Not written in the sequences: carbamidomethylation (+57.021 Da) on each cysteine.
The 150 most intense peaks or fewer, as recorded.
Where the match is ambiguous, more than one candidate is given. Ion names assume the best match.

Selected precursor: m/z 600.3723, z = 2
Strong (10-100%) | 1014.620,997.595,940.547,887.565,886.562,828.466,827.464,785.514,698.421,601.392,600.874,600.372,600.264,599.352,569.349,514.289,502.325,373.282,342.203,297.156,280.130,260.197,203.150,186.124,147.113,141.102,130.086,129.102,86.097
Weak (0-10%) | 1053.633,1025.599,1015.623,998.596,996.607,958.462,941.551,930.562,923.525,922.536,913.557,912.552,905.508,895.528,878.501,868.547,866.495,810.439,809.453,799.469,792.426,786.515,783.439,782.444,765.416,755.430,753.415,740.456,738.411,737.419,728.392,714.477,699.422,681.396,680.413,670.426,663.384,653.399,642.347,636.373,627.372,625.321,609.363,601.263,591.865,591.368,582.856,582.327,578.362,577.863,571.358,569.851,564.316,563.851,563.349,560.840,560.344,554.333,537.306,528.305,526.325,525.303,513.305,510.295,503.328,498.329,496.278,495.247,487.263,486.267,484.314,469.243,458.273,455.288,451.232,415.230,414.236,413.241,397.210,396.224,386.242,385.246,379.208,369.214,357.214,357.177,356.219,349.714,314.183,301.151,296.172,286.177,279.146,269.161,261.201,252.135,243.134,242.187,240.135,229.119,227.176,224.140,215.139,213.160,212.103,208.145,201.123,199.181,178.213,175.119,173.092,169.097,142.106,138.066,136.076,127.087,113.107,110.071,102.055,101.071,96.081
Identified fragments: -
Putative IDs: none found

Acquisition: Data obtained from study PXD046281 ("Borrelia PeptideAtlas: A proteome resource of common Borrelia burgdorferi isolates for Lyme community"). The sample is from Borreliella burgdorferi. Recorded for this sample: run type: fraction series; strain: B31-5A4; extract: total proteome, high pH reversed-phase fractionation; fraction: fraction 10.